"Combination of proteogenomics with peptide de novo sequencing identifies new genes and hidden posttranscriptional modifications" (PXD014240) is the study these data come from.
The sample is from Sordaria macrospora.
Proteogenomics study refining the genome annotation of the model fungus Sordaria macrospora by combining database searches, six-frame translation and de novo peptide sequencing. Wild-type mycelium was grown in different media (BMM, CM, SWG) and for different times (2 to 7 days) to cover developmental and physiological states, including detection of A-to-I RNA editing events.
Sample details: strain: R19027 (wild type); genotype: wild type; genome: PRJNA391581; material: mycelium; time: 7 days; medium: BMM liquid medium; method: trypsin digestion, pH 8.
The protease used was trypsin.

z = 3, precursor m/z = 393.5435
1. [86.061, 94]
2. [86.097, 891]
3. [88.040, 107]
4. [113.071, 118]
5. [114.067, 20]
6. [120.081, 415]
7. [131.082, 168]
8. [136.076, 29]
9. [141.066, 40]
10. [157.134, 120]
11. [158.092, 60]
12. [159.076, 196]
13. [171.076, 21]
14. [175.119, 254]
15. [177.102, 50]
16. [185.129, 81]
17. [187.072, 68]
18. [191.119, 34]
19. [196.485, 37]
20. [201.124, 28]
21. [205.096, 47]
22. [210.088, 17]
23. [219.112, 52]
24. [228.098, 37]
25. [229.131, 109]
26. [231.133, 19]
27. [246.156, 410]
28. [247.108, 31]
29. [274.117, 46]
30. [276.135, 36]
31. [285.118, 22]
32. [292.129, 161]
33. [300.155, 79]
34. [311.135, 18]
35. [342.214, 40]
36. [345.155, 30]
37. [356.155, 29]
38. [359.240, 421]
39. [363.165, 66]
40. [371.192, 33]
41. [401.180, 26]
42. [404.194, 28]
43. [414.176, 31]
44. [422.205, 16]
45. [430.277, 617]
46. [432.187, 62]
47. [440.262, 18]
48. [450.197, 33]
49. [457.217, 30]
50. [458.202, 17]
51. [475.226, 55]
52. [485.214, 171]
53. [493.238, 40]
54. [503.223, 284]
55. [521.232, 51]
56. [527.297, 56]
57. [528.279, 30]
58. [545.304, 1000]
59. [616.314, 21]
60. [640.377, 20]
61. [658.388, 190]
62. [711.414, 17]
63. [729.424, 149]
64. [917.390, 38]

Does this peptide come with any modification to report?
No, nothing to report.

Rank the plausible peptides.
GTSGFALDALAR
Confidence: near certain

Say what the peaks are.
m/z 545.304: y5
m/z 86.097: immonium L/I
m/z 430.277: y4
m/z 359.240: y3
m/z 120.081: immonium F
m/z 246.156: y2
m/z 503.223: b6-18
m/z 175.119: y1
m/z 159.076: b2
m/z 658.388: y6
m/z 131.082: a2
m/z 292.129: internal SGF
m/z 729.424: y7
m/z 157.134: internal AL-28
m/z 229.131: y2-17
m/z 88.040: immonium D
m/z 185.129: internal AL
m/z 300.155: internal ALD
m/z 187.072: internal DA
m/z 363.165: internal SGFA
m/z 432.187: b5-18
m/z 158.092: y1-17
m/z 527.297: y5-18
m/z 219.112: internal FA
m/z 521.232: b6
m/z 177.102: internal GF-28
m/z 205.096: internal GF
m/z 274.117: internal SGF-18
m/z 493.238: a6
m/z 141.066: b2-18
m/z 342.214: y3-17
m/z 228.098: b3-18
m/z 276.135: internal GFA
m/z 191.119: internal FA-28
m/z 371.192: internal ALDA
m/z 450.197: b5
m/z 528.279: y5-17
m/z 285.118: b4-18
m/z 616.314: b7-18
m/z 640.377: y6-18
m/z 711.414: y7-18
m/z 422.205: a5

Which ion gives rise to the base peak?
At m/z 545.304 the ion is y5, which denotes the last 5 residues (DALAR), charge 1+.

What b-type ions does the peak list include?
b2, b5 and b6.